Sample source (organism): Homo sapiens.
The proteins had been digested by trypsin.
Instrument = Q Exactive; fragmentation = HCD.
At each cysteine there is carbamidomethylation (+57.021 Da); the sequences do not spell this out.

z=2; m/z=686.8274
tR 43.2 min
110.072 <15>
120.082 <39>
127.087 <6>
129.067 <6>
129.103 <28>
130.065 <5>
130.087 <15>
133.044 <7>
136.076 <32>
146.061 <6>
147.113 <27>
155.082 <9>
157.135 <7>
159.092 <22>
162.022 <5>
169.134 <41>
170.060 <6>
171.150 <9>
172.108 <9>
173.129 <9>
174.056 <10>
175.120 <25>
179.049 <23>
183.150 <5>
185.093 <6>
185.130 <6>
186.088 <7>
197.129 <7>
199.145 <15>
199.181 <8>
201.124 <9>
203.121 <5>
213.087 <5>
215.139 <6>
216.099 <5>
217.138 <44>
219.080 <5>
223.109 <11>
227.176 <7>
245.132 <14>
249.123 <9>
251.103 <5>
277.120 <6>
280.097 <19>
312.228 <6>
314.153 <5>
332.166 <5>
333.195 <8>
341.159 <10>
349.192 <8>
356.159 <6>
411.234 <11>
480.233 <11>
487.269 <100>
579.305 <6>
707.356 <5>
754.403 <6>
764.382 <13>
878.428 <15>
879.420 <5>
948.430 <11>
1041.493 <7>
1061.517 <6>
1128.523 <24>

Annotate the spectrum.
y1-H2O = 129.10 | y1-NH3 = 130.09 | immonium Y = 136.08 | y1 = 147.11 | int GGA = 186.09 | a2 = 217.14 | b2 = 245.13 | b3-H2O = 314.15 | b3 = 332.17 | y3 = 349.19 | y4 = 480.23 | y5 = 579.31 | y7 = 707.36 | y8 = 764.38 | y9 = 878.43 | y10 = 1041.49 | y11 = 1128.52

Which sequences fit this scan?
IMSYNGGAVMAMK (confident, 99%)

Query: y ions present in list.
y1, y3, y4, y5, y7, y8, y9, y10 and y11.

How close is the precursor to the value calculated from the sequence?
Compared with the calculated m/z (686.8247), the error amounts to +3.9 ppm.

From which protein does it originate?
Proteasome subunit beta type-3 (PSMB3, P49720), residues 3 to 15.

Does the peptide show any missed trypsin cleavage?
None were missed.